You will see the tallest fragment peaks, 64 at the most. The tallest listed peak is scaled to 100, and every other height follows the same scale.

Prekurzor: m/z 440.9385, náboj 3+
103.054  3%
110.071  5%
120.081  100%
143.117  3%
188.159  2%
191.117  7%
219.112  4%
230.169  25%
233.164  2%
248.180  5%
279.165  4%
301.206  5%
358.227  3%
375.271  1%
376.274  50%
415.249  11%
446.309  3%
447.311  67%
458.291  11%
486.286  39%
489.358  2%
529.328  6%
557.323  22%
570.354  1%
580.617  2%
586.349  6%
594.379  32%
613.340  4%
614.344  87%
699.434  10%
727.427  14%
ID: [+229.1629]-AGGAAGLFAK[+229.1629]
Confidence: firm, 99%
Modified residues: a TMT 6/10/11-plex tag on the N-terminus and a TMT 6/10/11-plex tag on K10; Calculated monoisotopic mass: 1319.7967 Da; Error: -2.3 ppm; Matched intensity: 93%; Backbone bonds with an ion: 9 of 9; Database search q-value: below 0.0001; Source protein: Bridging integrator 2 (Bin2, D3Z6Q9); Residues: 6-15; Measured neutral mass: 1319.794 Da; Residues whose order the peaks leave open: none
Annotation: y1 (376.274), y2 (447.311), y3 (594.379), b1 (301.206), b2 (358.227), b3 (415.249), b4 (486.286), b5 (557.323), b6 (614.344), b7 (727.427), a4 (458.291), a5 (529.328), a6 (586.349), a7 (699.434), int. FA-CO (191.117), int. FA (219.112), immonium F (120.081), cleaved tag (230.169)

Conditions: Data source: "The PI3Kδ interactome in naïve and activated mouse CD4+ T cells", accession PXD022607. Sampled organism(s): Mus musculus. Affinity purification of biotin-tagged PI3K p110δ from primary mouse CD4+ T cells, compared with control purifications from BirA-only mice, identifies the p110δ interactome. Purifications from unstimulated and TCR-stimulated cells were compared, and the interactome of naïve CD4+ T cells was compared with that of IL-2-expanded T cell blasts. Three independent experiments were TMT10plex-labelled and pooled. Experimental condition: material: CD4+ T cell blasts; extract: streptavidin affinity purification; mixed: p110δ-AviTag vs control pull-down, unstimulated vs TCR-stimulated. Digested with trypsin. The instrument was Q Exactive Plus, and the fragmentation method was HCD.